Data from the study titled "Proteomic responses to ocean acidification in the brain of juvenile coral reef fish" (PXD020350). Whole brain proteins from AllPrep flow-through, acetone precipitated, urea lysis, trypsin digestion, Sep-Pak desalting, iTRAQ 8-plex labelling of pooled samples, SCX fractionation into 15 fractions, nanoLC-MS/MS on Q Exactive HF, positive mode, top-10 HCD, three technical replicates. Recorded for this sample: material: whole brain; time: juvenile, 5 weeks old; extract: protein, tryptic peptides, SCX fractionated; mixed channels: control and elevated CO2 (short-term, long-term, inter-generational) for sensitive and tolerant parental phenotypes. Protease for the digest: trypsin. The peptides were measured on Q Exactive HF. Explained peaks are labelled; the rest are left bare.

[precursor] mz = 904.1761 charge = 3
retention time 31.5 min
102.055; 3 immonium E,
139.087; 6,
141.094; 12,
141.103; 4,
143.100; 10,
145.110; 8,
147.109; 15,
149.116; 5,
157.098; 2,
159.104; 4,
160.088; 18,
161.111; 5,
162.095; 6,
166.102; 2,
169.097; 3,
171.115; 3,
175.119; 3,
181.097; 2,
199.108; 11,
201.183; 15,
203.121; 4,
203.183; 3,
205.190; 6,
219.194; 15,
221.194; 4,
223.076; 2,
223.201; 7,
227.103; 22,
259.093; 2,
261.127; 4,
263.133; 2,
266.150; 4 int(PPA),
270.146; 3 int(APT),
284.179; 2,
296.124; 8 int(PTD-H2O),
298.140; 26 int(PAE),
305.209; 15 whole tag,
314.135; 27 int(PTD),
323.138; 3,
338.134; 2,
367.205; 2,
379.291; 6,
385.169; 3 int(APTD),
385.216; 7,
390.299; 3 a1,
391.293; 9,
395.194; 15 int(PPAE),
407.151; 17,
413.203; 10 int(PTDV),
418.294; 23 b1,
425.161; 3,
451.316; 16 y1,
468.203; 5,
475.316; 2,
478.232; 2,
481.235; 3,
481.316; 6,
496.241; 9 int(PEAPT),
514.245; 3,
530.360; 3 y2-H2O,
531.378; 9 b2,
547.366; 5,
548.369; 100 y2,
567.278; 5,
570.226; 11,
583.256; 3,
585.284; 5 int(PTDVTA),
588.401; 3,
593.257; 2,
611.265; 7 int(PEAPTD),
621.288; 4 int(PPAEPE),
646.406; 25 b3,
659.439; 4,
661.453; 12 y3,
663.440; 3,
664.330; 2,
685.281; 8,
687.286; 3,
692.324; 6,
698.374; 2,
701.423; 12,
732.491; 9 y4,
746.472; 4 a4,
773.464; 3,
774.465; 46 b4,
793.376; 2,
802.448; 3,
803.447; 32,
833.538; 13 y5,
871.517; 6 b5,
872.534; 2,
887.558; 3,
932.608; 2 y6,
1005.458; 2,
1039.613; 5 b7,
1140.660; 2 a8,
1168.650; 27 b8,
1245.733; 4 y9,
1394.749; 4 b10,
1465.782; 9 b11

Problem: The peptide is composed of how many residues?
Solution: 20 residues.

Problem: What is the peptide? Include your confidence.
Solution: [+304.2054]-LLDQPPAEPEAPTDVTALPK[+304.2054] (confidence 0.99)